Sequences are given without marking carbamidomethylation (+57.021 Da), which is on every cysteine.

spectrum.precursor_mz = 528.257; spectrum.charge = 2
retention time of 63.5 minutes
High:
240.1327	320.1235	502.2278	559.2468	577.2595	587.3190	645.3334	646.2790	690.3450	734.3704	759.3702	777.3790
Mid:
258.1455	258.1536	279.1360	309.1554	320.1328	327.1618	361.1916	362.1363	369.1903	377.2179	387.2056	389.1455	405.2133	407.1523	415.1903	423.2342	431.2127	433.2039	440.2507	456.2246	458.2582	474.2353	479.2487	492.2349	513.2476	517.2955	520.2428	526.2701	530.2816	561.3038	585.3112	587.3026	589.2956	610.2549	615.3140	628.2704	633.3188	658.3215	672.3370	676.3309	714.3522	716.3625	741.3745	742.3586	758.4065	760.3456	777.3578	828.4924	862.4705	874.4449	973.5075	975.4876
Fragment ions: 279.1360 y2 +IM(ox); 479.2487 y4 +LS; 258.1455 b2 +EK; 405.2133 b3 +F; 577.2595 b5 +GD; 690.3450 b6 +L; 777.3790 b7 +S; 530.2816 y5-CH4SO; 587.3026 y6-CH4SO; 734.3704 y7-CH4SO; 862.4705 y8-CH4SO; 240.1327 b2-H2O; 387.2056 b3-H2O; 559.2468 b5-H2O; 672.3370 b6-H2O; 759.3702 b7-H2O; 760.3456 b7-NH3; 377.2179 a3; 320.1235 int(FGD)
Proposed sequence: EKFGDLSIM(ox)
Confidence in the match: very high
Theoretical neutral mass: 1054.5005 Da; Cleavages seen: 5 of 8; Protein match: ATP synthase subunit d, mitochondrial (atp7, O94390); Protein positions: 167-175; Taxon: Schizosaccharomyces pombe; Observed mass: 1054.499 Da; Residues whose order the peaks leave open: E1-K2, G4-D5, I8-M9

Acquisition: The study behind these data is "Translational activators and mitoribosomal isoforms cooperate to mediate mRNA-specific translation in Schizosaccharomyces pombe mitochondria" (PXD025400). Taxon: Schizosaccharomyces pombe 927. Protein cleavage by trypsin. Tandem mass spectra were obtained on timsTOF Pro.